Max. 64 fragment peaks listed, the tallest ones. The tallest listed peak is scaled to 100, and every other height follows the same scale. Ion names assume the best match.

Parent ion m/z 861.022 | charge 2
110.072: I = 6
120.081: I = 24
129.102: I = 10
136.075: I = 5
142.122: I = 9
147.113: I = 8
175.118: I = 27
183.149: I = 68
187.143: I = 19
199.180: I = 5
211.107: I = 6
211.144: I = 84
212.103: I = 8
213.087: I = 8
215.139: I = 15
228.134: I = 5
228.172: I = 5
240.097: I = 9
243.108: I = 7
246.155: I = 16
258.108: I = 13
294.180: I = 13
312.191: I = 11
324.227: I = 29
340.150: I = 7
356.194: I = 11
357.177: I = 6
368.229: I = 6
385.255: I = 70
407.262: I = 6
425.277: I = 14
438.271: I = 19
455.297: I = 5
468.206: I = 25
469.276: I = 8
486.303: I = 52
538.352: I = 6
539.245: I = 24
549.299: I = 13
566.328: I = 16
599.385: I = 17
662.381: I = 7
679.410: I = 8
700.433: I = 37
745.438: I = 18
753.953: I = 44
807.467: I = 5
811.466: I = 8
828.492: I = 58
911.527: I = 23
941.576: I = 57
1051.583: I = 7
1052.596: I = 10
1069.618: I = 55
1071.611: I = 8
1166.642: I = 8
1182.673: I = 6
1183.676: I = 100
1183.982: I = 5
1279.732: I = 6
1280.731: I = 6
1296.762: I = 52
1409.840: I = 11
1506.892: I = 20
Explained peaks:
  175.118 y1 +R
  385.255 y3 +PL
  486.303 y4 +T
  599.385 y5 +L
  700.433 y6 +T
  828.492 y7 +Q
  941.576 y8 +L
  1183.676 y10 +NQ
  1296.762 y11 +L
  1409.840 y12 +L
  1506.892 y13 +P
  753.953 y13 2+
  215.139 b2 +LT
  312.191 b3 +P
  425.277 b4 +L
  368.229 y3-NH3
  469.276 y4-NH3
  811.466 y7-NH3
  1166.642 y10-NH3
  1279.732 y11-NH3
  745.438 y13-NH3 2+
  294.180 b3-H2O
  407.262 b4-H2O
  187.143 a2
  183.149 internal PL-CO
  211.144 internal PL
  228.134 internal LN
  243.108 internal NQ
  324.227 internal PLL
  356.194 internal LNQ
  438.271 internal PLLN
  566.328 internal PLLNQ
  679.410 internal PLLNQL
  1280.731 y11-NH3 13C
What it could be:
1) LTPLLNQLQTLTPLR [0.80]
2) LTPILNQLQTLTPLR [0.15]
Leucine and isoleucine cannot be told apart here.
Measured neutral mass: 1720.029 Da

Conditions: Enzyme used for proteolysis: trypsin. Setup: Q Exactive, HCD.